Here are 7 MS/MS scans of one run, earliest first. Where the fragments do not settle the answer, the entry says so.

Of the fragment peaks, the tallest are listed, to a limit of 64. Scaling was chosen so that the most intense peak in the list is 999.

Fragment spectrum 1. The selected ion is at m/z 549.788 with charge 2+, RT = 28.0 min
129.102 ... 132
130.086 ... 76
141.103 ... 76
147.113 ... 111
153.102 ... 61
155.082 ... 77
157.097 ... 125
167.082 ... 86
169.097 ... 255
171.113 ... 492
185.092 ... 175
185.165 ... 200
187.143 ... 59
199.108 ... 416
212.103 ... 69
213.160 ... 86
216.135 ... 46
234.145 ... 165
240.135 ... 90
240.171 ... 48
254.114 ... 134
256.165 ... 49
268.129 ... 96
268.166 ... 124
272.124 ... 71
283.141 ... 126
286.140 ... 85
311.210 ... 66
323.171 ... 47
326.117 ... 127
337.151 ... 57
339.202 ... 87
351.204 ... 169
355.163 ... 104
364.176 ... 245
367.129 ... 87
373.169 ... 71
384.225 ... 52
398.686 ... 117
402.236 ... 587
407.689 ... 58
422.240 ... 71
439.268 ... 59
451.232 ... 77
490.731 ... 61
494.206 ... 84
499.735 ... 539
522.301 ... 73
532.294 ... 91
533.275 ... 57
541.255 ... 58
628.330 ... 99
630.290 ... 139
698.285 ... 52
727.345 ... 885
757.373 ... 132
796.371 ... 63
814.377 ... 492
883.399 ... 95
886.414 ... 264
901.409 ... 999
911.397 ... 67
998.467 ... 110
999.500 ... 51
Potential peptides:
#1 VLEEGSVEAR(+10.01) (confidence 75%)
Annotated peaks: 256.165 [y2 +AR(+10.01)], 628.330 [y6], 757.373 [y7 +E], 886.414 [y8 +E], 999.500 [y9 +L], 213.160 [b2 +VL], 185.165 [a2]

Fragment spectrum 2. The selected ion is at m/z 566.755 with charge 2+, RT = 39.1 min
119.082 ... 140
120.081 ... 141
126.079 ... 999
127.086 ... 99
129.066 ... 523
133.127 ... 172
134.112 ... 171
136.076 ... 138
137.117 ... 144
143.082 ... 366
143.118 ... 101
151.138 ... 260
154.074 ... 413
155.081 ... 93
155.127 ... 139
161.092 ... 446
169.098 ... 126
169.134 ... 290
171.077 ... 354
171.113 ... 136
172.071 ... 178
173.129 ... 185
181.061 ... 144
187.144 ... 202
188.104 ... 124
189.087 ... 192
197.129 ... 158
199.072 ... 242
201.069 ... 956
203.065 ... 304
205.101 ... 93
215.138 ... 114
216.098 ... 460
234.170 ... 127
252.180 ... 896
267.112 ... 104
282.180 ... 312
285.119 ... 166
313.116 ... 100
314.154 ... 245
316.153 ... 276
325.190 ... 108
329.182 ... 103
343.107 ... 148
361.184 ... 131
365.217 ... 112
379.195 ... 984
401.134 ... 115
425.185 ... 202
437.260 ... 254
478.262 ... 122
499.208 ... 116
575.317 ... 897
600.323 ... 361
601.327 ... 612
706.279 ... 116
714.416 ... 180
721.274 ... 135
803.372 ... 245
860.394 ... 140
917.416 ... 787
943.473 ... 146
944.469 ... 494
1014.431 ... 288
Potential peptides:
#1 TNGGC[+125.0477]PVC[+125.0477]K[+4.0251] (confidence 90%)
Annotated peaks: 151.138 [y1 +K[+4.0251]], 379.195 [y2 +C[+125.0477]], 478.262 [y3 +V], 575.317 [y4 +P], 803.372 [y5 +C[+125.0477]], 860.394 [y6 +G], 917.416 [y7 +G], 216.098 [b2 +TN], 133.127 [y1-H2O], 134.112 [y1-NH3], 361.184 [y2-H2O], 1014.431 [y8-NH3], 199.072 [b2-NH3], 313.116 [b4-NH3], 188.104 [a2], 343.107 [GGC[+125.0477] internal], 425.185 [C[+125.0477]PV internal]

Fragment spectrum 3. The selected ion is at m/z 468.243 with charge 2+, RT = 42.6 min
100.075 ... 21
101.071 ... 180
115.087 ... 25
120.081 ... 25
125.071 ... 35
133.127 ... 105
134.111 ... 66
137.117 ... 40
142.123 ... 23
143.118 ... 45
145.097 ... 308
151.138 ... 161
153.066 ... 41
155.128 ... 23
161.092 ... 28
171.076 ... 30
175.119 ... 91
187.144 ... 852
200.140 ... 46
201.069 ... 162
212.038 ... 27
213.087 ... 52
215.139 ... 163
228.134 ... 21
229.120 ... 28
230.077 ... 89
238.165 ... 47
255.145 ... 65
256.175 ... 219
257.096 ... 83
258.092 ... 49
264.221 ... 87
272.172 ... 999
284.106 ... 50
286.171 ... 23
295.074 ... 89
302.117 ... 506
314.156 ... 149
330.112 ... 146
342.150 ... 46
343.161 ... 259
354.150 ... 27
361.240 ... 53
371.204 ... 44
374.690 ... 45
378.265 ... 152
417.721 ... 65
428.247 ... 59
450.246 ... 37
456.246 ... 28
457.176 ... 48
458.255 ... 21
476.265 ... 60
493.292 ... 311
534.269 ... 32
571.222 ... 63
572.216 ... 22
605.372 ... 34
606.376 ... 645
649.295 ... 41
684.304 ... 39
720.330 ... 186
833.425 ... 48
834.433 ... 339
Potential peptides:
#1 TC[+125.0477]LDNLK[+4.0251] (confidence 90%)
Annotated peaks: 151.138 [y1 +K[+4.0251]], 264.221 [y2 +L], 378.265 [y3 +N], 493.292 [y4 +D], 606.376 [y5 +L], 834.433 [y6 +C[+125.0477]], 417.721 [y6^2], 330.112 [b2 +TC[+125.0477]], 133.127 [y1-H2O], 134.111 [y1-NH3], 361.240 [y3-NH3], 476.265 [y4-NH3], 302.117 [a2], 343.161 [LDN internal], 456.246 [LDNL internal], 457.176 [C[+125.0477]LD internal], 571.222 [C[+125.0477]LDN internal]

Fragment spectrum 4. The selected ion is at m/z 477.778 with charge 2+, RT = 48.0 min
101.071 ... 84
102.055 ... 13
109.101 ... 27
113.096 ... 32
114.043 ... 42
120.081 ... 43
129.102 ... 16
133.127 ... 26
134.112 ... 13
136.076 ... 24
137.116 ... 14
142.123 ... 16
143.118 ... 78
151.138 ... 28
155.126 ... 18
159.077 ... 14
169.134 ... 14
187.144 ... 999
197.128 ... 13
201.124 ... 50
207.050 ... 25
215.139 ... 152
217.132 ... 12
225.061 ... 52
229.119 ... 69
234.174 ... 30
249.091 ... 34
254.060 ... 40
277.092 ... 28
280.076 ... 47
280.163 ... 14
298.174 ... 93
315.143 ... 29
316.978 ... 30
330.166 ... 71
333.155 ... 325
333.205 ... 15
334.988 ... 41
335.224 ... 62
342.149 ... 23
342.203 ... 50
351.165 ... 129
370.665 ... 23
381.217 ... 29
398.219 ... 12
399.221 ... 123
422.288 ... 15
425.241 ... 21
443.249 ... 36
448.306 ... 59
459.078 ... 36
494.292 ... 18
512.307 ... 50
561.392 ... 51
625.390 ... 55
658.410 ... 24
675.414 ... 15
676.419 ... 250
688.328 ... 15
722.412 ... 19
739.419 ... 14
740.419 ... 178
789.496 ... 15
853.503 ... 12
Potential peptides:
#1 TLDLLTM(+15.99)K(+4.03) (confidence 99%)
Annotated peaks: 151.138 [y1 +K(+4.03)], 298.174 [y2 +M(+15.99)], 399.221 [y3 +T], 512.307 [y4 +L], 625.390 [y5 +L], 740.419 [y6 +D], 853.503 [y7 +L], 215.139 [b2 +TL], 330.166 [b3 +D], 443.249 [b4 +L], 133.127 [y1-H2O], 134.112 [y1-NH3], 234.174 [y2-CH4SO], 280.163 [y2-H2O], 335.224 [y3-CH4SO], 448.306 [y4-CH4SO], 494.292 [y4-H2O], 561.392 [y5-CH4SO], 676.419 [y6-CH4SO], 722.412 [y6-H2O], 197.128 [b2-H2O], 425.241 [b4-H2O], 187.144 [a2], 201.124 [LD-CO internal], 229.119 [LD internal], 249.091 [TM(+15.99) internal], 342.203 [LDL internal]

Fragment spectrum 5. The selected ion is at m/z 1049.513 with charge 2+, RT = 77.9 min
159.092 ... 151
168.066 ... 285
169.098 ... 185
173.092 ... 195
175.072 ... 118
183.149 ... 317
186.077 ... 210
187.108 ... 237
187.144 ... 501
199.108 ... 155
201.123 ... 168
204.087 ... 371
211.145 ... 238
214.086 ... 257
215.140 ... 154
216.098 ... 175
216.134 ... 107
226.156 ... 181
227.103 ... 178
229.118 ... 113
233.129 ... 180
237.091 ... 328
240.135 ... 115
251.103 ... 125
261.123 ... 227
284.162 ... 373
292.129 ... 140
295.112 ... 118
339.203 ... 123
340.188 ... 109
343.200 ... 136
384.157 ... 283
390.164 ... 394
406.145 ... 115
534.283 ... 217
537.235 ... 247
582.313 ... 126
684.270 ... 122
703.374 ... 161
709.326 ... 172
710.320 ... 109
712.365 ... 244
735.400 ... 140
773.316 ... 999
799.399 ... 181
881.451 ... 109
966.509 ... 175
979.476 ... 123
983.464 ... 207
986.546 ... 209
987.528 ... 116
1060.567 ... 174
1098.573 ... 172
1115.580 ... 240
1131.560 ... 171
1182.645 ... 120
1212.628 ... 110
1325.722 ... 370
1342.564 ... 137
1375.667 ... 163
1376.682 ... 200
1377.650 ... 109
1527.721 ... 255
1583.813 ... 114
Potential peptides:
#1 TNGK(+4.03)EPELLEPIPYEFM(+15.99)A (confidence 70%)
Annotated peaks: 237.091 [y2 +M(+15.99)A], 384.157 [y3 +F], 773.316 [y6 +PYE], 983.464 [y8 +PI], 216.098 [b2 +TN], 534.283 [b5 +GK(+4.03)E], 986.546 [b9], 1115.580 [b10 +E], 1212.628 [b11 +P], 1325.722 [b12 +I], 173.092 [y2-CH4SO], 1098.573 [b10-NH3], 703.374 [b13-NH3^2], 340.188 [PEL internal], 390.164 [PYE internal], 537.235 [PYEF internal], 582.313 [PELLE internal], 684.270 [PYEFM(+15.99) internal]

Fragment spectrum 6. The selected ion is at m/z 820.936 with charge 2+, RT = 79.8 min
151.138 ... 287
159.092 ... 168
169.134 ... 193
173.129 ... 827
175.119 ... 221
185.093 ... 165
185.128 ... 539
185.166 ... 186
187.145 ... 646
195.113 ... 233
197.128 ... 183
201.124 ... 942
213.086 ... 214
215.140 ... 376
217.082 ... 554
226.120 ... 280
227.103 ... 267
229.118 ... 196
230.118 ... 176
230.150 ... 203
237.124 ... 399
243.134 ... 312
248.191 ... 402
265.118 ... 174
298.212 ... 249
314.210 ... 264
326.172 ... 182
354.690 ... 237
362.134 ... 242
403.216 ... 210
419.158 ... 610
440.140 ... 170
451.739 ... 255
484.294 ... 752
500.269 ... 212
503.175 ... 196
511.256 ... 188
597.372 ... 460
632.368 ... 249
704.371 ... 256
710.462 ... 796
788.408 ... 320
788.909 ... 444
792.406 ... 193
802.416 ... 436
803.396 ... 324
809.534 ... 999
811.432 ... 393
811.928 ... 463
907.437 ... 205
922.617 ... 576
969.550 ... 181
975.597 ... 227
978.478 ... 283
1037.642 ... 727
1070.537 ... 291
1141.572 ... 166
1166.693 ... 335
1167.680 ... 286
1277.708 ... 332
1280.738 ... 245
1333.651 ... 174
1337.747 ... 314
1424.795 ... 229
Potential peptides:
#1 TDSGNEDLVIIWLR(+10.01) (confidence 99%)
Annotated peaks: 185.128 [y1 +R(+10.01)], 298.212 [y2 +L], 484.294 [y3 +W], 597.372 [y4 +I], 710.462 [y5 +I], 809.534 [y6 +V], 922.617 [y7 +L], 1037.642 [y8 +D], 1166.693 [y9 +E], 1280.738 [y10 +N], 1337.747 [y11 +G], 1424.795 [y12 +S], 217.082 [b2 +TD], 704.371 [y12-NH3^2], 811.928 [parent-H2O^2], 159.092 [Imm-W]

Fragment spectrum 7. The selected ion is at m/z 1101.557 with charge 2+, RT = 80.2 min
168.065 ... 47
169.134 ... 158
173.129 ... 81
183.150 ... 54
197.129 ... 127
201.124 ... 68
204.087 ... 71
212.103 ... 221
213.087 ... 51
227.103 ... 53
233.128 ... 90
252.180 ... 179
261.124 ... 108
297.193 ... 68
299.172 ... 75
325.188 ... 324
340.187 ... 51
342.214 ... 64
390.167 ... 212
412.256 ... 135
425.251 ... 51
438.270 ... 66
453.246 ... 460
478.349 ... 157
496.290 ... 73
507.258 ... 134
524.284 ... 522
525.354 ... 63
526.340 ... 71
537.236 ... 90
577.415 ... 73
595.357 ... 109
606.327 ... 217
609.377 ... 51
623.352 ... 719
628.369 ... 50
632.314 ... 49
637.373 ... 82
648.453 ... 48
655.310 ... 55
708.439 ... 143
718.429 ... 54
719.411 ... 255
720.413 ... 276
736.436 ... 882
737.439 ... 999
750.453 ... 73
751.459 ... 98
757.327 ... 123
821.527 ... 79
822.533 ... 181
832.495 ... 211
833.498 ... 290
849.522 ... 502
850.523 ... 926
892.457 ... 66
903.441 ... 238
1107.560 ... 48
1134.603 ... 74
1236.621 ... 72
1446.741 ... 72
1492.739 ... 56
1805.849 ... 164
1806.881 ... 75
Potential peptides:
#1 TVPVPDTGDSVELFIFDSAGK(+8.01) (confidence 50%)
Annotated peaks: 632.314 [y6], 892.457 [y8 +FI], 1134.603 [y10 +EL], 1492.739 [y14], 1805.849 [y17 +PDT], 903.441 [y17^2], 201.124 [b2 +TV], 173.129 [a2]

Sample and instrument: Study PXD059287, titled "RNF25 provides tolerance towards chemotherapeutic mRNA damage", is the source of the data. The material is from Homo sapiens. Sample conditions: strain: HAP1; material: cells; dose: 5 µM; time: 4 hours; extract: diGly (ubiquitin remnant) peptide enrichment. Cleaved with trypsin. Mass spectrometer: Q Exactive Plus. Fragmentation method: HCD.